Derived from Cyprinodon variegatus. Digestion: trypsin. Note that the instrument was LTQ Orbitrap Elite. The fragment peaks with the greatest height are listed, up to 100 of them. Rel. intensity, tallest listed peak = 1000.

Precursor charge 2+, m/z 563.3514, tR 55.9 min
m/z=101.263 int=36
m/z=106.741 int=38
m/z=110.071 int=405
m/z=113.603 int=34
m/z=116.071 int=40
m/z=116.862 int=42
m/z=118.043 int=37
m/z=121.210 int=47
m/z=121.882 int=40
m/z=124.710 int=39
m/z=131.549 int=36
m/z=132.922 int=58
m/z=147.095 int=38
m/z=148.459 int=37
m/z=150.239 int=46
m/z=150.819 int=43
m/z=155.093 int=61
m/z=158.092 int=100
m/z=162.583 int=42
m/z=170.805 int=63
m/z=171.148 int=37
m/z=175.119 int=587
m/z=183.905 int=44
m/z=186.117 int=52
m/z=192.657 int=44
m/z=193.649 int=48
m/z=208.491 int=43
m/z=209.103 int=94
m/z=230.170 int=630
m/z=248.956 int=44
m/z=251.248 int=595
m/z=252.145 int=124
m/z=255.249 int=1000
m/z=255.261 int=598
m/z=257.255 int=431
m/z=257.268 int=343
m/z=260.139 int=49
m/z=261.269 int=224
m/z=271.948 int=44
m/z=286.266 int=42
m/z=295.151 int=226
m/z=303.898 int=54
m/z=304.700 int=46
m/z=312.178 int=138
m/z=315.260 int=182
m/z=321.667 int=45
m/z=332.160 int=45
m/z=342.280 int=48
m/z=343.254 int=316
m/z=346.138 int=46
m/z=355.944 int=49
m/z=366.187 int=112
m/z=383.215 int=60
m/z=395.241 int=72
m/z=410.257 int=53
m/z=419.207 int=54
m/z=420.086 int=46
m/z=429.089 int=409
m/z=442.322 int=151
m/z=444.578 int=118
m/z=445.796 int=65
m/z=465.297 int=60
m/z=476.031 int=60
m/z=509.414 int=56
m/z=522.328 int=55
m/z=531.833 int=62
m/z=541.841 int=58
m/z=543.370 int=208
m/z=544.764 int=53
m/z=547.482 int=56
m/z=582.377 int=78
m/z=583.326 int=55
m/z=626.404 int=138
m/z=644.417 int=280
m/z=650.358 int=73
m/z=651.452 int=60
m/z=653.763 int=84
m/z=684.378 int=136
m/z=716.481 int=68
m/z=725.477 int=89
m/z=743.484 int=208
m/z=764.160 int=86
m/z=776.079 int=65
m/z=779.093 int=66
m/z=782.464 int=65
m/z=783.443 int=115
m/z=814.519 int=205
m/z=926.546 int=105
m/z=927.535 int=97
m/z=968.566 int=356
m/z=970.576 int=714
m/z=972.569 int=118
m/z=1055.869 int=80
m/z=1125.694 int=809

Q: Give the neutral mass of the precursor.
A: 1124.688 Da; that is (m/z − 1.00728) times 2.

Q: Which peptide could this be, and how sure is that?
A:
- [+229.1629]-LVTTVAHR - confident, 99%

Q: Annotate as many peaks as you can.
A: imm(H) = 110.071; y1-NH3 = 158.092; y1 = 175.119; cleaved tag = 230.170; y2-NH3 = 295.151; y2 = 312.178; a1 = 315.260; b1 = 343.254; y3-NH3 = 366.187; y3 = 383.215; b2 = 442.322; b3 = 543.370; y5 = 583.326; b4-H2O = 626.404; b4 = 644.417; y6 = 684.378; b5-H2O = 725.477; b5 = 743.484; y7 = 783.443; b6 = 814.519; parent = 1125.694

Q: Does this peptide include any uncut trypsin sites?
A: No.